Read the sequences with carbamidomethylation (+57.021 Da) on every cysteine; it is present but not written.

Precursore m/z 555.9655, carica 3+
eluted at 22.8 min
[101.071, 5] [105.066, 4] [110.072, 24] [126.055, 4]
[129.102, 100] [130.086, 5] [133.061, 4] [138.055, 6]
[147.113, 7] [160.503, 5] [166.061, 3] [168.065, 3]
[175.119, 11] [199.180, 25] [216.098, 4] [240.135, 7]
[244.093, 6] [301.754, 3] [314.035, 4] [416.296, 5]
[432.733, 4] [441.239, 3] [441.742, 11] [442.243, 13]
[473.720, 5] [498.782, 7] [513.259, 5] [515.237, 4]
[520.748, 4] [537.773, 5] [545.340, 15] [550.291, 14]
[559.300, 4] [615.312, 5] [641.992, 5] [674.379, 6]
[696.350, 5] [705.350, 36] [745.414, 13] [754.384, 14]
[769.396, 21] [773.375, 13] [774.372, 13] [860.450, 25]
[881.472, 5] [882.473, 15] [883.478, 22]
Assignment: KKYEEKDAEEIKR - 0.99
Chemical formula: C72H120N20O25 | Precursor mass error: +0.8 ppm | Bond coverage: 9 of 12 | Taxon: Homo sapiens | Order taken from the database: Y3-E4, E5-K6, I11-K12
Annotated peaks: 175.12 is y1 +R; 416.30 is y3 +IK; 545.34 is y4 +E; 674.38 is y5 +E; 745.41 is y6 +A; 860.45 is y7 +D; 559.30 is y9^2 +EK; 705.35 is y11^2 +YE; 769.40 is y12^2 +K; 129.10 is b2^2 +KK; 615.31 is y10-17^2; 696.35 is y11-18^2; 550.29 is parent-17^3

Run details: Origin (species): Homo sapiens. Conditions of this sample: material: ejaculated spermatozoa. Protease: trypsin. Fragmented by HCD.